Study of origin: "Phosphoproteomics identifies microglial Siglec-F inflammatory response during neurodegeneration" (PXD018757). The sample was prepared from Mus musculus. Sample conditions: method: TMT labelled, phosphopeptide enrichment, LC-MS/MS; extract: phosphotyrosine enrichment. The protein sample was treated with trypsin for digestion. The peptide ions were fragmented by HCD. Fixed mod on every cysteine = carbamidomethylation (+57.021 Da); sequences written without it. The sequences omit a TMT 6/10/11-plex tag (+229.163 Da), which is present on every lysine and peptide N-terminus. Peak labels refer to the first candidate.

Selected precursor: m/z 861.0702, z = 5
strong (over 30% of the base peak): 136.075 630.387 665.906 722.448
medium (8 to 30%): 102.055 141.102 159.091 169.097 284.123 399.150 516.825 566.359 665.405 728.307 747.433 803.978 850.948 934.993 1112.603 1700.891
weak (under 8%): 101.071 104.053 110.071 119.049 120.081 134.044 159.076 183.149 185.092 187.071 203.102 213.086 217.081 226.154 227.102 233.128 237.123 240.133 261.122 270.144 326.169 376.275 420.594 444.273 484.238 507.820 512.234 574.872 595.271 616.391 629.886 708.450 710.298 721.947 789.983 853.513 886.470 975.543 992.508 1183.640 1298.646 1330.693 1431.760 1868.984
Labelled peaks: y7 = 747.43; y9 = 975.54; y10 = 1112.60; y11 = 1183.64; y13 = 1431.76; y16 = 1700.89; y16 2+ = 850.95; y17 2+ = 886.47; y18 = 1868.98; y18 2+ = 934.99; y19 2+ = 992.51; y25 2+ = 1298.65; b6 2+ = 516.83; b7 2+ = 566.36; b8 2+ = 630.39; b9 2+ = 665.91; b10 2+ = 722.45; b11 2+ = 803.98; b12 2+ = 853.51; b6-H2O 2+ = 507.82; internal-PA-CO = 141.10; internal-AD-CO = 159.08; internal-PA = 169.10; internal-DP-CO = 185.09; internal-AD = 187.07; internal-TT = 203.10; internal-DP = 213.09; internal-TD = 217.08; internal-APA = 240.13; internal-PAT = 270.14; internal-PAD = 284.12; internal-PADD = 399.15; internal-PADDL = 512.23; immonium Q = 101.07; immonium H = 110.07; immonium F = 120.08; immonium Y = 136.08
Match: KGSITSVQAIYVPADDLTDPAPATTFAHLDATTVLSR
Confidence: 0.90
PTMs: only the fixed ones
Monoisotopic mass: 4300.2997 Da
Share of listed intensity explained: 79%
Cleavages seen: 16 of 36
From protein: ATP synthase F(1) complex catalytic subunit beta, mitochondrial (Atp5f1b, P56480)
Taxon: Mus musculus
Order taken from the database: K1-S6, P13-T18, P22-T24, T25-F26, L29-D30, A31-R37